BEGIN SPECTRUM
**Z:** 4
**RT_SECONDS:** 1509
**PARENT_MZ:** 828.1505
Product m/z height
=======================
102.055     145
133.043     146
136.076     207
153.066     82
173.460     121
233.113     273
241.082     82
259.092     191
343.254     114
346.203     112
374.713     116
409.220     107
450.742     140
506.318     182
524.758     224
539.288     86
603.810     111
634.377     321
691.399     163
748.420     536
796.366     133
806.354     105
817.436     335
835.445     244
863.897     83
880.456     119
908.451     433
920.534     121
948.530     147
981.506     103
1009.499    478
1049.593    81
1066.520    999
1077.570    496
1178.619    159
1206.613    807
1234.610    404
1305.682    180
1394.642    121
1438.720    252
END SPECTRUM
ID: [TMT6plex]-LYQGGC[Carbamidomethyl]TGPAC[Carbamidomethyl]GTGYVPGRPATGPTIEEVD
Reliability: probable
Mass error: +2.5 ppm
Backbone bonds with an ion: 12 of 29
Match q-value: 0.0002
Source protein: Heat shock 70 kDa protein 1-like (HSPA1L, P34931)
Residues: 612-641
Species: Homo sapiens
Measured neutral mass: 3308.573 Da
Fragment ions: 102.055 (immonium E), 133.043 (immonium C(cam)), 136.076 (immonium Y), 233.113 (y2), 241.082 (int EE-H2O), 259.092 (int EE), 343.254 (b1), 506.318 (b2), 634.377 (b3), 691.399 (b4), 748.420 (b5), 880.456 (a6), 908.451 (b6), 981.506 (a7), 1009.499 (b7), 1066.520 (b8), 1206.613 (a10), 1234.610 (b10), 1394.642 (b11), 1438.720 (y14)

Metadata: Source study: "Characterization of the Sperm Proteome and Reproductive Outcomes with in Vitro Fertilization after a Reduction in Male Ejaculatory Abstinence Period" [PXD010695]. Sample from Homo sapiens. Sample details: material: sperm from semen; clinical group: normal. Proteolytic enzyme: trypsin. The mass spectrometer used was Orbitrap Fusion, with HCD as the fragmentation method.